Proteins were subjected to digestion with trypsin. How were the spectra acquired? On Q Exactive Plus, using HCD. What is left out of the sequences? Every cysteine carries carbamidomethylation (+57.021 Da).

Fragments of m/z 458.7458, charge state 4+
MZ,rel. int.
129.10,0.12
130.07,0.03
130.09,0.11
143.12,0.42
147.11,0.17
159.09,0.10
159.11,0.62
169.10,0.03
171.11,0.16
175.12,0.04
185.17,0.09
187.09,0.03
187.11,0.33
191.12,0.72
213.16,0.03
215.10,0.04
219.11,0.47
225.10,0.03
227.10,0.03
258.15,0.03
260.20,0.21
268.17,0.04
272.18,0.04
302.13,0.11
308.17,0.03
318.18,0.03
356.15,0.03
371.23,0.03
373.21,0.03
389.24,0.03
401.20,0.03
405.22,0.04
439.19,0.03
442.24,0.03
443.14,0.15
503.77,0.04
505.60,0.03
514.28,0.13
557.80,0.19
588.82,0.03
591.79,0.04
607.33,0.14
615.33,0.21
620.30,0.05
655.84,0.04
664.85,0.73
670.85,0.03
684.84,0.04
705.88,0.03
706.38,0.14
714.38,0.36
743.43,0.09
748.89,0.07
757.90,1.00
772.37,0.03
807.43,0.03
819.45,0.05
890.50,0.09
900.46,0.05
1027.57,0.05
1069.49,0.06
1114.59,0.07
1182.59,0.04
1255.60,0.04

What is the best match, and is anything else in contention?
FAVSVDVSHFKPEEIK (confident, 99%)

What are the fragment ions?
y1 147.11 | y2 260.20 | y3 389.24 | y5 615.33 | y5^2 308.17 | y6 743.43 | y7 890.50 | y8 1027.57 | y8^2 514.28 | y9 1114.59 | y9^2 557.80 | y10^2 607.33 | y11^2 664.85 | y12^2 714.38 | y13^2 757.90 | y13^3 505.60 | y14^2 807.43 | b2 219.11 | b3 318.18 | y1-H2O 129.10 | y1-NH3 130.09 | y3-H2O 371.23 | y11-H2O^2 655.84 | y13-H2O^2 748.89 | a2 191.12 | int(AV-CO) 143.12 | int(VS-CO) 159.11 | int(VS-H2O) 169.10 | int(AV) 171.11 | int(VS) 187.11 | int(VD) 215.10 | int(SH) 225.10 | int(PE) 227.10 | int(AVS) 258.15 | int(SVD) 302.13 | int(PEE) 356.15 | int(VSVD) 401.20 | int(DVSH) 439.19

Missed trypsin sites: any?
Zero.

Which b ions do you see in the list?
b2 and b3.